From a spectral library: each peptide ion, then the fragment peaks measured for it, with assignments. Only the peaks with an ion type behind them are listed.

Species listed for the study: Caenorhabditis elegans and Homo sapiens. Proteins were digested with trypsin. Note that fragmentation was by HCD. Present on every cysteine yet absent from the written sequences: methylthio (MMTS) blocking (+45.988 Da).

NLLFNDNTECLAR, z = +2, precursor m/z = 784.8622
120.081 | 100 "imm. F"
175.119 | 15 "y1"
185.128 | 15 "internal LA"
199.180 | 6 "internal LL-CO"
200.139 | 77 "a2"
216.098 | 5 "internal NT"
227.175 | 5 "internal LL"
228.134 | 45 "b2"
246.156 | 5 "y2"
323.207 | 7 "b3-H2O"
341.218 | 33 "b3"
508.237 | 11 "y4"
637.279 | 7 "y5"
738.329 | 7 "y6"
835.340 | 5 "y7-NH3"
852.368 | 25 "y7"
967.396 | 17 "y8"
1064.413 | 9 "y9-NH3"
1081.438 | 47 "y9"
1211.484 | 7 "y10-NH3"
1228.507 | 69 "y10"
1341.593 | 27 "y11"
Estimated probability: 0.99

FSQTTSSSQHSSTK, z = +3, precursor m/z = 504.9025
110.072 | 5 "imm. H"
120.081 | 100 "imm. F"
129.102 | 6 "y1-H2O"
130.086 | 8 "y1-NH3"
147.076 | 2 "internal SS-CO"
147.113 | 6 "y1"
161.092 | 3 "internal TS-CO"
171.076 | 2 "internal TS-H2O"
175.071 | 2 "internal SS"
189.087 | 2 "internal TS"
198.087 | 2 "internal SQ-H2O"
203.103 | 3 "y4-NH3++"
207.113 | 21 "a2"
212.103 | 3 "internal QT-H2O"
216.098 | 12 "internal SQ"
217.098 | 2 "b2-H2O"
230.113 | 2 "internal QT"
235.108 | 8 "b2"
248.161 | 3 "y2"
299.135 | 2 "internal SQT-H2O"
317.145 | 2 "internal SQT"
335.192 | 5 "y3"
345.157 | 3 "b3-H2O"
387.690 | 2 "y7++"
422.225 | 10 "y4"
431.208 | 4 "y8++"
474.723 | 7 "y9++"
525.247 | 5 "y10++"
541.274 | 2 "y5-H2O"
559.283 | 11 "y5"
575.771 | 5 "y11++"
630.794 | 5 "y12-H2O++"
631.289 | 7 "y12-NH3++"
670.313 | 2 "y6-NH3"
674.316 | 2 "y13-H2O++"
683.322 | 2 "y13++"
687.344 | 3 "y6"
774.374 | 9 "y7"
861.405 | 12 "y8"
930.426 | 2 "y9-H2O"
948.437 | 18 "y9"
1031.471 | 2 "y10-H2O"
1049.485 | 10 "y10"
1150.533 | 7 "y11"
Estimated probability: 0.99

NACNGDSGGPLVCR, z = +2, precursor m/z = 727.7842
158.093 | 88 "a2"
169.061 | 6 "b2-NH3"
172.072 | 7 "internal NG"
175.119 | 34 "y1"
186.087 | 74 "b2"
193.047 | 7 "internal AC-CO"
212.103 | 5 "internal GGP"
221.042 | 14 "internal AC"
264.047 | 13 "internal CN"
318.057 | 6 "b3-NH3"
321.068 | 5 "internal CNG"
324.116 | 67 "y2"
335.084 | 28 "b3"
423.184 | 20 "y3"
633.320 | 31 "y5"
690.343 | 30 "y6"
747.363 | 66 "y7"
834.396 | 100 "y8"
949.422 | 31 "y9"
1006.445 | 70 "y10"
1103.467 | 14 "y11-NH3"
1120.485 | 65 "y11"
1252.463 | 14 "y12-NH3"
1269.485 | 60 "y12"
Estimated probability: 0.99

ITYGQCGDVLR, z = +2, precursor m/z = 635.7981
136.076 | 100 "imm. Y"
158.092 | 4 "y1-NH3"
175.119 | 27 "y1"
186.087 | 4 "internal GQ"
187.144 | 29 "a2"
197.128 | 10 "b2-H2O"
215.139 | 14 "b2"
221.092 | 4 "internal YG"
237.123 | 21 "internal TY-CO"
265.118 | 6 "internal TY"
288.203 | 6 "y2"
349.150 | 4 "internal YGQ"
387.272 | 16 "y3"
559.321 | 12 "y5"
708.315 | 27 "y6"
819.347 | 6 "y7-NH3"
836.374 | 8 "y7"
876.370 | 6 "y8-NH3"
893.395 | 58 "y8"
1056.461 | 43 "y9"
1157.507 | 16 "y10"
Estimated probability: 0.99

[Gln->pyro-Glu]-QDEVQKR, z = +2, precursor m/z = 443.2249
112.087 | 8 "imm. R-NH3"
158.092 | 8 "y1-NH3"
175.119 | 100 "y1"
199.072 | 18 "a2"
209.055 | 7 "b2-H2O"
227.066 | 38 "b2"
228.134 | 3 "internal VQ"
245.077 | 6 "internal DE"
265.674 | 14 "y4++"
286.187 | 8 "y2-NH3"
303.214 | 52 "y2"
321.190 | 34 "y5-H2O++"
328.113 | 10 "a3"
330.196 | 9 "y5++"
338.098 | 6 "b3-H2O"
356.109 | 26 "b3"
387.709 | 2 "y6++"
434.219 | 5 "precursor-H2O++"
434.712 | 8 "precursor-NH3++"
513.314 | 12 "y4-NH3"
530.341 | 59 "y4"
641.373 | 13 "y5-H2O"
642.359 | 5 "y5-NH3"
659.384 | 15 "y5"
Estimated probability: 0.99